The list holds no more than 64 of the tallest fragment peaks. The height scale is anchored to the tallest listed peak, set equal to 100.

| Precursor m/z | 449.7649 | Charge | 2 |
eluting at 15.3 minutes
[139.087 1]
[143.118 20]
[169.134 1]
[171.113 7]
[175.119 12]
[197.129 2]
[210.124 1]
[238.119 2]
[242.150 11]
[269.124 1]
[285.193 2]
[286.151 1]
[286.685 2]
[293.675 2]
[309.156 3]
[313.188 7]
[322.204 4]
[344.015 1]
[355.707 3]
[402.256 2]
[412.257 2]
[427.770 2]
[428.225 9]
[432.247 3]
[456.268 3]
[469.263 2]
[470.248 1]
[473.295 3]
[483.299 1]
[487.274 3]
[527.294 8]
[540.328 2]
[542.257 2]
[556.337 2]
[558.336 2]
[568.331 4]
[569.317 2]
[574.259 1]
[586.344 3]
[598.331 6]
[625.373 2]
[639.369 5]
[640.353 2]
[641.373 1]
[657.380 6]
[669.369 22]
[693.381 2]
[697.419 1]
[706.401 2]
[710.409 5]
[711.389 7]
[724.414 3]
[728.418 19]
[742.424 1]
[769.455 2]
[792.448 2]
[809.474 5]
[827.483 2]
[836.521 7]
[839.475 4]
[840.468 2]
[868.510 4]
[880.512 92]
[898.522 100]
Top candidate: AVAAPSRAR
Confidence in the match: 99%
PTMs: none
Calculated monoisotopic mass: 897.5144 Da
Mass error: +0.9 ppm
Intensity explained: 52%
Backbone bonds with an ion: 6 of 8
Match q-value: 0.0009
Protein's organism: Homo sapiens
Observed mass: 897.515 Da
Stretches of unproven order: P5-S6, R7-A8
Ions assigned: 143.118 is a2 | 171.113 is b2 | 175.119 is y1 | 242.150 is b3 | 285.193 is a4 | 293.675 is y5(2+) | 313.188 is b4 | 355.707 is y7-H2O(2+) | 402.256 is y3 | 568.331 is y5-H2O | 569.317 is y5-NH3 | 586.344 is y5 | 639.369 is y6-H2O | 640.353 is y6-NH3 | 657.380 is y6 | 706.401 is b8-H2O | 710.409 is y7-H2O | 711.389 is y7-NH3 | 724.414 is b8 | 728.418 is y7 | 809.474 is y8-H2O | 827.483 is y8 | 898.522 is prec

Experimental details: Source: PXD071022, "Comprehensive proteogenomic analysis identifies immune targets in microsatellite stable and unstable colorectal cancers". The biological source of the sample is Homo sapiens. Experimental condition: material: primary tumor tissue (colon); clinical group: colorectal adenocarcinoma; extract: HLA class I peptides (W6/32 immunoprecipitation). These peptides were analyzed without prior protease digestion. Instrument of acquisition: Orbitrap Ascend.